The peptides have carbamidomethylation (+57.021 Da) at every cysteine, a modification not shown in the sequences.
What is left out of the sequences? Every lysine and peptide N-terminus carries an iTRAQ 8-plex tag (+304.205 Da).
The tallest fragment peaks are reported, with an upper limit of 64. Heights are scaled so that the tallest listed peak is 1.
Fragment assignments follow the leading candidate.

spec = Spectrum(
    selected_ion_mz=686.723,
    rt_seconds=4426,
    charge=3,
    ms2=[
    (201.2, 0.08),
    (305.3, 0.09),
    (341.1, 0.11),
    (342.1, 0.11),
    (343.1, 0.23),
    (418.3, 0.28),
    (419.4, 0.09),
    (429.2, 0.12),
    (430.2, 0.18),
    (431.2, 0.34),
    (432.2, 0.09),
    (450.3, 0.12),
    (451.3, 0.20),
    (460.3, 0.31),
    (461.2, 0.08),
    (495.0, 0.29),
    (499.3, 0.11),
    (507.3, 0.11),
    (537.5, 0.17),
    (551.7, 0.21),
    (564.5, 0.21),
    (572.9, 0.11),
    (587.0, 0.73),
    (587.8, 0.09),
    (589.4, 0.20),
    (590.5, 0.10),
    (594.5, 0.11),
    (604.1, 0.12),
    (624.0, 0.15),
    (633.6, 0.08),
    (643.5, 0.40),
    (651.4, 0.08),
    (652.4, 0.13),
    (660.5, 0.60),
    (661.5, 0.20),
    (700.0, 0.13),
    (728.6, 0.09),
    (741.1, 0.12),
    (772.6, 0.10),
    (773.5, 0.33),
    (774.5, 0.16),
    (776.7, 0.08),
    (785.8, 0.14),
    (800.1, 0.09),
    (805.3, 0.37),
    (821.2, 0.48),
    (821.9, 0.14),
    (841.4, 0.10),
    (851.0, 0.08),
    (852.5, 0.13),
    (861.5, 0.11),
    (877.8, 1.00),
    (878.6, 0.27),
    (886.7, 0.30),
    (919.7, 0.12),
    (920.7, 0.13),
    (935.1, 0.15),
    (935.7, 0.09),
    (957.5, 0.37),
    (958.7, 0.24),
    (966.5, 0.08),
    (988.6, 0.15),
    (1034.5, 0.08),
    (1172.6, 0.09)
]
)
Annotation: no ion series assigned
Rank 1: no confident match
Observed mass: 2057.147 Da

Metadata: The specimen is from Rattus rattus. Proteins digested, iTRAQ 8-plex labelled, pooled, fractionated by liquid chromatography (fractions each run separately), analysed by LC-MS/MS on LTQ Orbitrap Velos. Sample details: material: INS-1E insulinoma cells; strain: INS-1E. Enzyme: trypsin. MS instrument: LTQ Orbitrap Velos | fragmentation: CID. Fragment tolerance: 0.5 m/z.